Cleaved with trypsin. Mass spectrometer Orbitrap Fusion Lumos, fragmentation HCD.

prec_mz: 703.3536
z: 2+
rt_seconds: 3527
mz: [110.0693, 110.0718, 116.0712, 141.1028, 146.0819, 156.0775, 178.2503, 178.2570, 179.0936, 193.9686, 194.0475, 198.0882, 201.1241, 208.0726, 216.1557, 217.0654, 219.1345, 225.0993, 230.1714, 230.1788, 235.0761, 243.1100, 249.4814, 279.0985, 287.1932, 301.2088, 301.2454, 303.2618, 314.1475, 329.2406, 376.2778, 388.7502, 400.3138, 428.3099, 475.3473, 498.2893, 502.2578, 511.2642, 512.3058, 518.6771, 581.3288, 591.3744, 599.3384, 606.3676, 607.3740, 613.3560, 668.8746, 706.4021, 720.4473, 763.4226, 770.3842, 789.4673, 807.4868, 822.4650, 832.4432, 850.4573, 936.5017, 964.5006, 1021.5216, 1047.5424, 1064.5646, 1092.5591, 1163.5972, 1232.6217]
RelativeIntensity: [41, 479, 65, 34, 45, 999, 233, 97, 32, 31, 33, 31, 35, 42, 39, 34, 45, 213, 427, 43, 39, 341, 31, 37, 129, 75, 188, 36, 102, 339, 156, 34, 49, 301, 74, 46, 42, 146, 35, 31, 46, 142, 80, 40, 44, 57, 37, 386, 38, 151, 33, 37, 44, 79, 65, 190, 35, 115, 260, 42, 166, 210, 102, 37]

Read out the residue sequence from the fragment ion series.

With m/z 703.3536 and charge 2+, the precursor has a neutral mass of 1404.693 Da.

For the y series, read from the C-terminus and start from water plus a proton (19.018):
y1 156.0775: +137.0597 = H
y2 243.1100: +87.0325 = S
y3 314.1475: +71.0375 = A
From the final y ion to the whole peptide (MH+): 1091.55 = a gap of unknown composition

The b ions, taken from the N-terminus, build up from a proton (1.007):
b1 329.2406: +328.2333 = V with the terminal +229.16
b2 428.3099: +99.0693 = V
b3 591.3744: +163.0645 = Y
b4 706.4021: +115.0277 = D
b5 763.4226: +57.0205 = G
b6 850.4573: +87.0347 = S
b7 964.5006: +114.0433 = N
b8 1021.5216: +57.0210 = G
b9 1092.5591: +71.0375 = A
b10 1163.5972: +71.0381 = A
Last b ion to MH+ minus water: 224.09 = a gap that could be H + S

Assigned peptide (+229.16)-VVYDGSNGAASH, theoretical mass 1404.684 Da.

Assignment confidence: high, 99%
Fragment ions:
* 110.0718 = Imm-H
* 156.0775 = y1
* 225.0993 = y2-H2O
* 230.1714 = intact tag
* 243.1100 = y2
* 279.0985 = int(YD)
* 301.2454 = a1
* 314.1475 = y3
* 329.2406 = b1
* 400.3138 = a2
* 428.3099 = b2
* 591.3744 = b3
* 706.4021 = b4
* 763.4226 = b5
* 822.4650 = a6
* 832.4432 = b6-H2O
* 850.4573 = b6
* 936.5017 = a7
* 964.5006 = b7
* 1021.5216 = b8
* 1064.5646 = a9
* 1092.5591 = b9
* 1163.5972 = b10
* 1232.6217 = b11-H2O